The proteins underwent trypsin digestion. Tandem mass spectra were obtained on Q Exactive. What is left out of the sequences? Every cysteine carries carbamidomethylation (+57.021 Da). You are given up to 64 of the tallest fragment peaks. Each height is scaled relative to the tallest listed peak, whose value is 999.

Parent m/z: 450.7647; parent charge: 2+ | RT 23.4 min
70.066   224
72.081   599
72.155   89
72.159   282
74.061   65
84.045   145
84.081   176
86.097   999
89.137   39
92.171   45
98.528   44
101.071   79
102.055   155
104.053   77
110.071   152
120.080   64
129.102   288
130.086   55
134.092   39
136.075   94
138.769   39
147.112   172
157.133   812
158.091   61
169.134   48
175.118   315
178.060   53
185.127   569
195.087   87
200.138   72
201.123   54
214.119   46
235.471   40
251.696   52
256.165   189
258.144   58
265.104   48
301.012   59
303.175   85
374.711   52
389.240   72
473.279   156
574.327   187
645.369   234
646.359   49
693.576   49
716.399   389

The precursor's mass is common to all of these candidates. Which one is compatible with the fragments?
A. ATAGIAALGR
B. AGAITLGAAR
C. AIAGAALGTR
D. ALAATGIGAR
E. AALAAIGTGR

Option D: ALAATGIGAR. b and y ion matches: 1 for A, 1 for B, 5 for C, 8 for D and 4 for E.

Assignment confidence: 0.99
Marked peaks:
175.118 → y1
303.175 → y3
473.279 → y5
574.327 → y6
645.369 → y7
716.399 → y8
185.127 → b2
256.165 → b3
158.091 → y1-NH3
157.133 → a2
74.061 → immonium T
86.097 → immonium L/I